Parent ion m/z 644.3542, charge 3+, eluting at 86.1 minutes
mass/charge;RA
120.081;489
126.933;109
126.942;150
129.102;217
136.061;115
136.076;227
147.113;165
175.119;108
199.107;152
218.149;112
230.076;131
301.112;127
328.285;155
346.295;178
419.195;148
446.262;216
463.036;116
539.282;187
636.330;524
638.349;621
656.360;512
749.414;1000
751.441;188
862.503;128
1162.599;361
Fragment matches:
y1+ 147.113
y2+ 218.149
y4+ 446.262
y5+ 636.330
y6+ 749.414
y7+ 862.503
y10+ 1162.599
y11++ 638.349
b6+ 656.360
y1-H2O+ 129.102
b5-H2O+ 539.282
b7-H2O+ 751.441
int. DN 230.076
int. ADN 301.112
Candidates, best first:
* QLTVDVIADNLLW[Trp->Kynurenin]DLAK - probable, 90%
PTMs: oxidation to kynurenine on W13
Molecular formula: C87H143N21O28
Theoretical neutral mass: 1930.0411 Da
Mass error: -0.2 ppm
Intensity explained: 70%
Bond coverage: 8 of 16
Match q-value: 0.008
Neutral mass: 1930.041 Da

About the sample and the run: Peptides were generated by digestion with trypsin. Ions fragmented via HCD.